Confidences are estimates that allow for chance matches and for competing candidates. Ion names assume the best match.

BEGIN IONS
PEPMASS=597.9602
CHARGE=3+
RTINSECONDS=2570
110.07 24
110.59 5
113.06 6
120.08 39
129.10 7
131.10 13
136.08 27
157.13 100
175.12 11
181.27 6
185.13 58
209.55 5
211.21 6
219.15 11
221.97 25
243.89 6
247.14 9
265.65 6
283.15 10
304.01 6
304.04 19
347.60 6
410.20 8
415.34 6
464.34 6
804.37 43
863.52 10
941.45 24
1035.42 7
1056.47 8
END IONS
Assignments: y1+ 175.12, y7+ 804.37, y8+ 941.45, y9+ 1056.47, b2+ 185.13, a2+ 157.13, internal VF-CO 219.15, internal VF 247.14, H immonium 110.07, F immonium 120.08, Y immonium 136.08
Suggested sequence: AIVFYAADHGESINER (probable, 90%)
Elemental formula: C79H118N22O26
Monoisotopic mass: 1790.8588 Da
Precursor error: +0.0 ppm
Backbone bonds with an ion: 5 of 15
Protein match: Kdo(2)-lipid A phosphoethanolamine 7''-transferase (eptB, P37661)
Position in protein: 457-472
Measured neutral mass: 1790.859 Da
Order taken from the database: A1-I2, V3-A7, G10-E15

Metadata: The sample analysed here came from Escherichia coli. The sample: material: periplasmic proteins; medium: M9 medium; mixed: unlabeled and 15N-labeled cells; fraction: 7. Proteins were cut into peptides with trypsin. Tandem mass spectra were obtained on Q Exactive by means of HCD fragmentation.